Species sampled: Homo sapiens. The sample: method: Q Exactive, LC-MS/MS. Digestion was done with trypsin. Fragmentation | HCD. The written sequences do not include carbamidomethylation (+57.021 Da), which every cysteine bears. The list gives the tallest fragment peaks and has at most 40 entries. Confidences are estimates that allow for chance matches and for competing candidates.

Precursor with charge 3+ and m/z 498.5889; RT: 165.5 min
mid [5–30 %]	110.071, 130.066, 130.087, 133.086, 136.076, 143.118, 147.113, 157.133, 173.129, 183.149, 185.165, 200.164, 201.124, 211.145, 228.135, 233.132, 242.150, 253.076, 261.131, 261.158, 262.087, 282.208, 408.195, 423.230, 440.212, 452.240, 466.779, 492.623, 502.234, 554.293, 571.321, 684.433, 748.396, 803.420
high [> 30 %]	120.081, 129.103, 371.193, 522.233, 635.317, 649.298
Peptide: IQEMFPLLNM[Oxidation]NK (prob. 99%)
Modifications: oxidation on M10
Molecular formula: C66H108N16O19S2
Error: +2.0 ppm
Organism: Homo sapiens
Order not fixed by the main ion series: I1-Q2
Fragment matches:
120.081	imm. F
129.103	y1-H2O
130.087	y1-NH3
147.113	y1
183.149	int. PL-CO
211.145	int. PL
228.135	int. LN
242.150	b2
261.158	y2
262.087	int. NM[Oxidation]
371.193	b3
408.195	y3
423.230	y7++
502.234	b4
522.233	y4
571.321	y5-CH4SO
635.317	y5
649.298	b5
748.396	y6